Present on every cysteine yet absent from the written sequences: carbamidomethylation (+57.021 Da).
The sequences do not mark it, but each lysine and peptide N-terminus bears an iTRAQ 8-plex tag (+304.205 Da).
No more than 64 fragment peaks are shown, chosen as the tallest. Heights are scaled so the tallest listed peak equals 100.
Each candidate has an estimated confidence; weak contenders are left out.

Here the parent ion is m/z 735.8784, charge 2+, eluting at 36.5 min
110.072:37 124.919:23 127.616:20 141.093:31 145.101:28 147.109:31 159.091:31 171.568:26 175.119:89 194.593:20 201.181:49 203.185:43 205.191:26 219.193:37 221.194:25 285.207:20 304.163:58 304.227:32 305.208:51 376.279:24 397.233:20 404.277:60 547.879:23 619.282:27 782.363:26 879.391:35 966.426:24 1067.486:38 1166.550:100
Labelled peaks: y1 (175.119), y2 (304.163), y4 (619.282), y6 (879.391), y7 (966.426), y8 (1067.486), b1 (404.277), a1 (376.279), Imm-W (159.091)
Best match: VTSPYWEER, probability 99%
Formula: C60[13C]7H99N16[15N]O20
Theoretical neutral mass: 1469.7457 Da
Precursor error: -2.4 ppm
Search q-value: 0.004
Order not shown by the fragments: P4-Y5, W6-E7

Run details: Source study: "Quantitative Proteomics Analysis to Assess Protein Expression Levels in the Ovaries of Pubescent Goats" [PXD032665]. This sample is of Capra hircus origin. Conditions of this sample: strain: Anhui white goat; material: ovary; itraq mix: prepubertal and pubertal ovaries. Protease used: trypsin. The experiment used Q Exactive HF as its mass spectrometer.